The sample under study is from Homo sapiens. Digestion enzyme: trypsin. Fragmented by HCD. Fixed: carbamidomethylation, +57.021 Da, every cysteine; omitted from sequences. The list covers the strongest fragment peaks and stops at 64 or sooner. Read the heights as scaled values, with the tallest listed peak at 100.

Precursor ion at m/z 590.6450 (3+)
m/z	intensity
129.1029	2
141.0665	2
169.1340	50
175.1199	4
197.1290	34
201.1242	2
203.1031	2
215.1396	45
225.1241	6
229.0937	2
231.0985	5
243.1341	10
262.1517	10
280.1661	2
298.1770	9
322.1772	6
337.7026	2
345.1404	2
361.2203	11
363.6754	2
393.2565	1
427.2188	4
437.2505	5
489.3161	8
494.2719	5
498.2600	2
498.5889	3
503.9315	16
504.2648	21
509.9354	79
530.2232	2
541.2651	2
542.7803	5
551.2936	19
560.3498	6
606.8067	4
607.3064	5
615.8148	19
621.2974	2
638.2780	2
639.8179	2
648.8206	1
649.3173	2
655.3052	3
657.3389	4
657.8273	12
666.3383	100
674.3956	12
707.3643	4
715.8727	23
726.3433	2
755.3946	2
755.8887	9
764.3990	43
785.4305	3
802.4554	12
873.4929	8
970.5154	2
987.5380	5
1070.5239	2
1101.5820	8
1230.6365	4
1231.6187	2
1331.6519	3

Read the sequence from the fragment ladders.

The precursor, m/z 590.6450 with charge state 3+, has neutral mass 1768.913 Da.

y series | from C-terminus | start H2O + H+ (19.018):
y1 175.1199: +156.1021 = R
y2 262.1517: +87.0318 = S
y3 361.2203: +99.0686 = V
y4 489.3161: +128.0958 = K
y5 560.3498: +71.0337 = A
y6 674.3956: +114.0458 = N
y7 802.4554: +128.0598 = Q
y8 873.4929: +71.0375 = A
y9 987.5380: +114.0451 = N
y10 1101.5820: +114.0440 = N
What is left from the last y ion to MH+: 668.34 = unidentified residues

Combined: [668.34 Da]NNAQNAKVSR. These steps give only the mass of each gap.

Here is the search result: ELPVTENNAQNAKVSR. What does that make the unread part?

668.34 = ELPVTE (calculated 668.338)
The peptide's calculated mass is 1768.907 Da.

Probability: 0.99
Identified fragments: 169.1340 int PV-CO; 175.1199 y1; 197.1290 int PV; 201.1242 int VT; 203.1031 int TE-CO; 215.1396 a2; 225.1241 b2-H2O; 229.0937 int NN; 231.0985 int TE; 243.1341 b2; 262.1517 y2; 280.1661 int PVT-H2O; 298.1770 int PVT; 322.1772 b3-H2O; 337.7026 y6^2; 345.1404 int TEN; 361.2203 y3; 427.2188 int PVTE; 437.2505 y8^2; 489.3161 y4; 494.2719 y9^2; 509.9354 y14^3; 541.2651 int PVTEN; 542.7803 y10-NH3^2; 551.2936 y10^2; 560.3498 y5; 606.8067 y11-H2O^2; 607.3064 y11-NH3^2; 615.8148 y11^2; 655.3052 int PVTENN; 657.3389 y12-H2O^2; 657.8273 y12-NH3^2; 666.3383 y12^2; 674.3956 y6; 707.3643 y13-NH3^2; 715.8727 y13^2; 755.3946 y14-H2O^2; 755.8887 y14-NH3^2; 764.3990 y14^2; 785.4305 y7-NH3; 802.4554 y7; 873.4929 y8; 970.5154 y9-NH3; 987.5380 y9; 1101.5820 y10